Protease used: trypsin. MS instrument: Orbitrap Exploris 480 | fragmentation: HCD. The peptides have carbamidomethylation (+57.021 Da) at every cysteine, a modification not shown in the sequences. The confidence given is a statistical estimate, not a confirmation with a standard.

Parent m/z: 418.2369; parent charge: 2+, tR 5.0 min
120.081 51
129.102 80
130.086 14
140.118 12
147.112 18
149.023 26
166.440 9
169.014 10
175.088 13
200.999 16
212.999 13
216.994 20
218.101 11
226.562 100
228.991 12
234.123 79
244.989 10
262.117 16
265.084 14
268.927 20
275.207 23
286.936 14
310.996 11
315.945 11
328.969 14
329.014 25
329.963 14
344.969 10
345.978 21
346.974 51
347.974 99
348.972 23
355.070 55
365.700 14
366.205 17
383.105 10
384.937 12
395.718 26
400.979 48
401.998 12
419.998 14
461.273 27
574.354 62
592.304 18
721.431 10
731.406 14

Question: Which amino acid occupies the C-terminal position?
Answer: K = lysine.

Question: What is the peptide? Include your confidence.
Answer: NFLGEKK
Match confidence: confident
Other contenders: none in contention

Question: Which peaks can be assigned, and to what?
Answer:
* 147.112 = y1
* 275.207 = y2
* 461.273 = y4
* 574.354 = y5
* 721.431 = y6
* 262.117 = b2
* 129.102 = y1-H2O
* 130.086 = y1-NH3
* 234.123 = a2
* 120.081 = imm(F)

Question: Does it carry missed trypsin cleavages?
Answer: 1 missed: after K6.

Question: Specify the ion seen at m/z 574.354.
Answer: mz=574.354; ion=y5; description=the last 5 residues (LGEKK), charge 1+

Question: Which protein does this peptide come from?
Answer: Large ribosomal subunit protein uL6z/uL6y (RPL9B, P49209), residues 119 to 125 (other genes whose proteins hold it: 8).

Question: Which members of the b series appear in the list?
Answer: b2.